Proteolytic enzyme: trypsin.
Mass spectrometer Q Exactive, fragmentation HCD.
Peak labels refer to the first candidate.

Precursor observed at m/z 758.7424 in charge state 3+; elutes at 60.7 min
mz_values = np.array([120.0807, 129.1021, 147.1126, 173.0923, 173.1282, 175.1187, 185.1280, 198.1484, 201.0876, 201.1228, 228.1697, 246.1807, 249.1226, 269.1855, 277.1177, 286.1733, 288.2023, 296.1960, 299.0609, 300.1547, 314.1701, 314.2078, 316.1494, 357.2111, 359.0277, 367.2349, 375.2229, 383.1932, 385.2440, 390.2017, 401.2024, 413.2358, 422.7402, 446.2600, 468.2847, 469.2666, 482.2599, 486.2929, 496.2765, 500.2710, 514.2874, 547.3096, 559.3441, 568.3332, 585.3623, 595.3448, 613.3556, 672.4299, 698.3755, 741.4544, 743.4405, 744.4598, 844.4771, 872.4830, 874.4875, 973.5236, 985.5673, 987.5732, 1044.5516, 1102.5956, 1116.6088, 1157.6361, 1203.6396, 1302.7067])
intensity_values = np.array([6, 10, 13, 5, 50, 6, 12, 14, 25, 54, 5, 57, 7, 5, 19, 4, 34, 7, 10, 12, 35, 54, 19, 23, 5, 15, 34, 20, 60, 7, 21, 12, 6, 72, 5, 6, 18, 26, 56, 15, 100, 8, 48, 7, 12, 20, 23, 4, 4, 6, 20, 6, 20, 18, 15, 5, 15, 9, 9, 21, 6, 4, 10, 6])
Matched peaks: 844.4771 (y8); 277.1177 (b2); 147.1126 (y1); 129.1021 (y1-H2O); 1044.5516 (y10); 547.3096 (y5); 249.1226 (a2); 390.2017 (b3); 422.7402 (y8 2+); 120.0807 (imm(F)); 973.5236 (y9); 1157.6361 (y11)
Best hit: FEIITPSESILAEPTVSVVDK (confidence 0.85)
PTMs: none
Molecular formula: C103H168N22O35
Mass error: +0.5 ppm
Backbone bonds with an ion: 8 of 20
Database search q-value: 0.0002
Precursor neutral mass: 2273.205 Da
Stretches of unproven order: F1-E2, I4-I10, P14-V16, S17-D20